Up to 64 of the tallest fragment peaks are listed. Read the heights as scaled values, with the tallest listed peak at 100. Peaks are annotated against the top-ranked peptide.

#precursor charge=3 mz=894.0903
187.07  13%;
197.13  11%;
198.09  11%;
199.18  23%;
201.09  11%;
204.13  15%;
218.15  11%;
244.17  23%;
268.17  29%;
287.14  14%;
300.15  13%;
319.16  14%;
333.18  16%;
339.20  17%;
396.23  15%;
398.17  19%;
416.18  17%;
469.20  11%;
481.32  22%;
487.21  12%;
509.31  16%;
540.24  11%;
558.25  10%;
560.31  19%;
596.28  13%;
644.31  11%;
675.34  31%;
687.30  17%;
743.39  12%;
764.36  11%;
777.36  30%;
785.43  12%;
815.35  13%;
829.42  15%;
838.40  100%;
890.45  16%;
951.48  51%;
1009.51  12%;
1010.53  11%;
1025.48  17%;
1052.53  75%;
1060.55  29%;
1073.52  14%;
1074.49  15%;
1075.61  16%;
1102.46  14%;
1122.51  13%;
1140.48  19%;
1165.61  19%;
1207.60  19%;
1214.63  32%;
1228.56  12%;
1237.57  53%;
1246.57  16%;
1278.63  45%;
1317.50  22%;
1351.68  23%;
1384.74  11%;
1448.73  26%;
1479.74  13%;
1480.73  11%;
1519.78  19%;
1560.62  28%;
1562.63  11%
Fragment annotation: 198.09 b3-H2O | 218.15 y2 | 287.14 b4 | 333.18 y3 | 398.17 b5-H2O | 416.18 b5 | 469.20 b6-H2O | 487.21 b6 | 540.24 b7-H2O | 558.25 b7 | 560.31 y5 | 675.34 y6 | 687.30 b8 | 815.35 b10 | 838.40 y7 | 951.48 y8 | 1052.53 y9 | 1102.46 b13 | 1165.61 y10 | 1351.68 y12 | 1479.74 y14
Top hit: GSAAEAAEGASAEVGAGELTIYDNLDAK [99%]
PTMs: none | Theoretical neutral mass: 2679.2511 Da | Mass error: -0.8 ppm | Intensity explained: 39% | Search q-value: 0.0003 | Organism: Streptomyces rimosus

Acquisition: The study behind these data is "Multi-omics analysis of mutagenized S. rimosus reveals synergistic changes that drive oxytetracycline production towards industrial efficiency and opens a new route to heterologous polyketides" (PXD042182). The sample material stems from Streptomyces rimosus subsp. rimosus. Recorded for this sample: material: cells. The protease used was trypsin. Acquisition was done on Q Exactive HF. These are deconvoluted peaks, so an ion of higher charge, the precursor included, can appear at its 1+ m/z.